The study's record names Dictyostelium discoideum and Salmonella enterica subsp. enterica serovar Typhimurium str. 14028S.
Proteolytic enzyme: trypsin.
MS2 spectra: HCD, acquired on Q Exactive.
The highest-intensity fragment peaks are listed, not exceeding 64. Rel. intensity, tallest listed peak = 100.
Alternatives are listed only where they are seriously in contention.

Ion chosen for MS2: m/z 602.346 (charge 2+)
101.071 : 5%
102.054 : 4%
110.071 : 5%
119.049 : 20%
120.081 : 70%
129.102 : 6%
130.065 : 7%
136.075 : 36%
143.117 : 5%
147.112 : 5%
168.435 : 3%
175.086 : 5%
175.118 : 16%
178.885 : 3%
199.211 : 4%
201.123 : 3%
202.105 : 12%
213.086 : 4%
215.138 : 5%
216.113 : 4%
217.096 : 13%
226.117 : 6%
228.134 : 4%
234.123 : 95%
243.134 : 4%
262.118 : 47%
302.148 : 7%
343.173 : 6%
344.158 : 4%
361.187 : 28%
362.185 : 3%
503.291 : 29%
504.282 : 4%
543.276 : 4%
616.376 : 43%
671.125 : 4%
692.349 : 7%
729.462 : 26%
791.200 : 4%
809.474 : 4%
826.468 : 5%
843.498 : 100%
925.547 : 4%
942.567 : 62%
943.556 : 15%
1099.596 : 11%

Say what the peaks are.
y1 +R 175.118, y4 +TNI 503.291, y5 +L 616.376, y6 +L 729.462, y7 +N 843.498, y8 +V 942.567, b2 +NF 262.118, b3 +V 361.187, y7-NH3 826.468, y8-NH3 925.547, b3-H2O 343.173, b3-NH3 344.158, a2 234.123, int(LT) 215.138, int(NL) 228.134, imm F 120.081

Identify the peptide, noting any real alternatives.
NFVNLLTNIR
Conf.: 99%

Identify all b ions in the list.
b2 and b3.

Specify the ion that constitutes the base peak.
mz=843.498; ion=y7; description=the last 7 residues (NLLTNIR), charge 1+

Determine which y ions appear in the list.
y1, y4, y5, y6, y7 and y8.